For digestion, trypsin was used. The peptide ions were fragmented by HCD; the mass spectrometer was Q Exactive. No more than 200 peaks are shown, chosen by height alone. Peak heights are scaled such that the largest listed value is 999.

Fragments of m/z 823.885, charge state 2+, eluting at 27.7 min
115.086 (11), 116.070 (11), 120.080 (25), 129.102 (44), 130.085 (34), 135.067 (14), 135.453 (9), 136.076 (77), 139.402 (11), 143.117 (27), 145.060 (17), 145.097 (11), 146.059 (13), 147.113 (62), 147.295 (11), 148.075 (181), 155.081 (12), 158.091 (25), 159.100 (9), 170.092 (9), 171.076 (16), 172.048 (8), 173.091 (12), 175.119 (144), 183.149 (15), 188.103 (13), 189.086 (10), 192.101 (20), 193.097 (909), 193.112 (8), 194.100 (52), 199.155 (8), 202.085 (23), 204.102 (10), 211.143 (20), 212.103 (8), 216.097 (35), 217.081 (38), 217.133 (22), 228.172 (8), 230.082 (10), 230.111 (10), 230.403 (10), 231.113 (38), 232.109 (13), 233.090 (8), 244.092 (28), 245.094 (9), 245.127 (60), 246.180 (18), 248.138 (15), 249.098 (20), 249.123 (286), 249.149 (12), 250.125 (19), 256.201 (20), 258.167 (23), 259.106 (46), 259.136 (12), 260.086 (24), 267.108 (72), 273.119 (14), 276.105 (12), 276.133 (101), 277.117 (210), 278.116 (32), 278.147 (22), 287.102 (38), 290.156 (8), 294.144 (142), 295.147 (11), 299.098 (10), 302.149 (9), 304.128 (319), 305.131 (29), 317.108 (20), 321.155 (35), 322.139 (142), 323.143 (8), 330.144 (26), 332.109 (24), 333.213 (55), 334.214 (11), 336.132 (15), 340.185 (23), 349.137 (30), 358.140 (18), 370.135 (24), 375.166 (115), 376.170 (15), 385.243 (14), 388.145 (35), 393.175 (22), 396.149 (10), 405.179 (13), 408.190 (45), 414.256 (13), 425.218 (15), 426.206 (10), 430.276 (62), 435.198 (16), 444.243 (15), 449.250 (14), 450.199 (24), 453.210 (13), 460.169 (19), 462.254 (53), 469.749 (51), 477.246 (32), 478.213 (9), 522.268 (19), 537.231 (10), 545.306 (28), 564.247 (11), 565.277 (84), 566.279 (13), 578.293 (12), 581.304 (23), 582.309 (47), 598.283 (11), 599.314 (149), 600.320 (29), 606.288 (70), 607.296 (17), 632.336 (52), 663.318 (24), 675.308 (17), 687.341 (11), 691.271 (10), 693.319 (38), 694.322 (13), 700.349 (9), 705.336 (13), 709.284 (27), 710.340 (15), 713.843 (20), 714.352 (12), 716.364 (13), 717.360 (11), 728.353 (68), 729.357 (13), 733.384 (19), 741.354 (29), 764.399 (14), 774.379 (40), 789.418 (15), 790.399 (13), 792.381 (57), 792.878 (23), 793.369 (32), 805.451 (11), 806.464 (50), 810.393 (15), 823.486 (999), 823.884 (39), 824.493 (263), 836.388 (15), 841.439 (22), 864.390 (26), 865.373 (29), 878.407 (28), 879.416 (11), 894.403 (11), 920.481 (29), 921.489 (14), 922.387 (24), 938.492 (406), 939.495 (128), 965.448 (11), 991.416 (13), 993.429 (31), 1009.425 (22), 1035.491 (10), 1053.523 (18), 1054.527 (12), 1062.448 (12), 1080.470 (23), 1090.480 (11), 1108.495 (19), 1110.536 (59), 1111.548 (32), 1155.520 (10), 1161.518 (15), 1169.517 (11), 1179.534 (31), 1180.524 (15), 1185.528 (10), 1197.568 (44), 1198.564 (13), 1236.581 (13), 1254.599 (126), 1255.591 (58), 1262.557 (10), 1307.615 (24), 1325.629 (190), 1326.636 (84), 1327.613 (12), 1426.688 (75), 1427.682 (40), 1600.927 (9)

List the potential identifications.
[+57.0215]-YTAGSGDPLEHESVK (85%)

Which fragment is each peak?
m/z 129.102: y1-H2O
m/z 130.085: y1-NH3
m/z 136.076: immonium Y
m/z 145.060: internal GS
m/z 145.097: internal TA-CO
m/z 147.113: y1
m/z 155.081: internal TA-H2O
m/z 173.091: internal TA
m/z 183.149: internal PL-CO
m/z 189.086: internal ES-CO
m/z 193.097: a1
m/z 194.100: a1 iso1
m/z 211.143: internal PL
m/z 212.103: internal TAG-H2O
m/z 216.097: internal AGS
m/z 217.081: internal ES
m/z 228.172: y2-H2O
m/z 230.111: internal TAG
m/z 246.180: y2
m/z 249.098: internal EH-H2O
m/z 260.086: internal SGD
m/z 267.108: internal EH
m/z 273.119: internal AGSG
m/z 294.144: a2
m/z 295.147: a2 iso1
m/z 304.128: b2-H2O
m/z 305.131: b2-H2O iso1
m/z 317.108: internal GSGD
m/z 322.139: b2
m/z 323.143: b2 iso1
m/z 333.213: y3
m/z 334.214: y3 iso1
m/z 340.185: internal PLE
m/z 375.166: b3-H2O
m/z 376.170: b3-H2O iso1
m/z 393.175: b3
m/z 396.149: internal EHE
m/z 444.243: y4-H2O
m/z 450.199: b4
m/z 453.210: internal HESV
m/z 462.254: y4
m/z 469.749: y8++
m/z 477.246: internal PLEH
m/z 537.231: b5
m/z 581.304: y5-H2O
m/z 599.314: y5
m/z 600.320: y5 iso1
m/z 606.288: internal PLEHE
m/z 607.296: internal PLEHE iso1
m/z 663.318: y13++
m/z 691.271: b7-H2O
m/z 693.319: internal PLEHES
m/z 694.322: internal PLEHES iso1
m/z 705.336: y14-NH3++
m/z 709.284: b7
m/z 710.340: y6-H2O
m/z 713.843: y14++
m/z 728.353: y6
m/z 729.357: y6 iso1
m/z 823.884: precursor++
m/z 841.439: y7
m/z 920.481: y8-H2O
m/z 921.489: y8-H2O iso1
m/z 938.492: y8
m/z 939.495: y8 iso1
m/z 1053.523: y9
m/z 1054.527: y9 iso1
m/z 1110.536: y10
m/z 1111.548: y10 iso1
m/z 1197.568: y11
m/z 1198.564: y11 iso1
m/z 1236.581: y12-H2O
m/z 1254.599: y12
m/z 1307.615: y13-H2O
m/z 1325.629: y13
m/z 1326.636: y13 iso1
m/z 1426.688: y14
m/z 1427.682: y14 iso1

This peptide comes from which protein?
Phosphoglucosamine mutase (glmM, Q8X9L2), residues 378 to 392.